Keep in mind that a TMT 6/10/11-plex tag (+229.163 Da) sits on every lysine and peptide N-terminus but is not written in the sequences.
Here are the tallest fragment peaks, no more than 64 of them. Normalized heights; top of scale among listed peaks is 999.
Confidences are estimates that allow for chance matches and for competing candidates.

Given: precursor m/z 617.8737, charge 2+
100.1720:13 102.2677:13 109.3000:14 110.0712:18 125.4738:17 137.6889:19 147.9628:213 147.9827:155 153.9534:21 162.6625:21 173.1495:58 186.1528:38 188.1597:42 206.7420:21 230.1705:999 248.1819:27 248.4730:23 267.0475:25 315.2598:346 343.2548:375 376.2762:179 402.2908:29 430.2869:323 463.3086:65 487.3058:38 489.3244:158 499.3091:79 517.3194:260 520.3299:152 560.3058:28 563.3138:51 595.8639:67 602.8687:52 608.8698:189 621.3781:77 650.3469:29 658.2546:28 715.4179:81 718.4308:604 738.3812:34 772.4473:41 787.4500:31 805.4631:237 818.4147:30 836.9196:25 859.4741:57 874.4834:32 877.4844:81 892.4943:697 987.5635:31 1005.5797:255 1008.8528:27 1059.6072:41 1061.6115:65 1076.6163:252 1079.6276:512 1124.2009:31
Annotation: tag ion 230.1705 | y7 892.4943 | y5 718.4308 | b1 343.2548 | a1 315.2598 | b2 430.2869 | b3 517.3194 | y6 805.4631 | parent-H2O(2+) 608.8698 | y1 376.2762 | a3 489.3244 | y3 520.3299 | b5 715.4179 | b3-H2O 499.3091 | y4 621.3781 | y2 463.3086 | b7 859.4741 | b6 772.4473 | y7-H2O 874.4834 | y6-H2O 787.4500 | a2 402.2908
Peptide: ISSPTGSK
Probability correct: 99%
Runners-up: none in contention
Modified residues: only the fixed ones
Bond coverage: 7 of 7
Protein match: Prohibitin (PHB2, A0A8C0P996)
Residues whose order the peaks leave open: none

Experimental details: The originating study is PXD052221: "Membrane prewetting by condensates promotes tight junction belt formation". The sample was prepared from Canis lupus familiaris. Experimental condition: strain: MDCK-II. Digestion was done with trypsin. Which instrument? Orbitrap Fusion Lumos.